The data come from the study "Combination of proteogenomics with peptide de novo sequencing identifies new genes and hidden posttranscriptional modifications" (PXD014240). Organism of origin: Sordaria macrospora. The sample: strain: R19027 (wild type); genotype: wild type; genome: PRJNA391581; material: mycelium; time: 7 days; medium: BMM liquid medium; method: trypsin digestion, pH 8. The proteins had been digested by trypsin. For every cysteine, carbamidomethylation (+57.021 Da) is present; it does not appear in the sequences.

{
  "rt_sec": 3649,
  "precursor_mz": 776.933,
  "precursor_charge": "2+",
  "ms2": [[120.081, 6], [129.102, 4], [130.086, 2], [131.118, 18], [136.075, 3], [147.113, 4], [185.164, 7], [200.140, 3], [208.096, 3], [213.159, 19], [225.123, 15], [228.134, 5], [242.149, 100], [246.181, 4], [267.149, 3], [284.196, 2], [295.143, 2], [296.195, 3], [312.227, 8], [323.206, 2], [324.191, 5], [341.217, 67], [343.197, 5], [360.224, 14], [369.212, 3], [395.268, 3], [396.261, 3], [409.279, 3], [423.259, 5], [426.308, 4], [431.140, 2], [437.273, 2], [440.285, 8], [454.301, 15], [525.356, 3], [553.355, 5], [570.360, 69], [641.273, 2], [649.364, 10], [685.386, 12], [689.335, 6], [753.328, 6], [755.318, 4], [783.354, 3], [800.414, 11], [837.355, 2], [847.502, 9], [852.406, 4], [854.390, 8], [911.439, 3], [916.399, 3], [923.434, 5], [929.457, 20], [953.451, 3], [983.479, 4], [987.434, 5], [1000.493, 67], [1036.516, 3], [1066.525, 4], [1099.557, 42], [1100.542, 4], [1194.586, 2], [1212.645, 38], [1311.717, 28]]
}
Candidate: LQVLVAEDDPINVK - high
Modified residues: none | Chemical formula: C69H117N17O23 | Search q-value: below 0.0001 | Protein: Uncharacterized protein (SMACR_03470, A0A8S8ZVP4) | Organism: Sordaria macrospora
Peak labels:
y1 +K: 147.113
y2 +V: 246.181
y3 +N: 360.224
y5 +PI: 570.360
y6 +D: 685.386
y7 +D: 800.414
y8 +E: 929.457
y9 +A: 1000.493
y10 +V: 1099.557
y11 +L: 1212.645
y12 +V: 1311.717
b2 +LQ: 242.149
b3 +V: 341.217
b4 +L: 454.301
y1-H2O: 129.102
y1-NH3: 130.086
y3-NH3: 343.197
y8-H2O: 911.439
b2-NH3: 225.123
b3-H2O: 323.206
b3-NH3: 324.191
b4-NH3: 437.273
a4: 426.308
internal VL-CO: 185.164
internal QV-CO: 200.140
internal VL: 213.159
internal QV: 228.134
internal LVA: 284.196
internal VLV: 312.227
internal AEDD: 431.140
internal QVLV: 440.285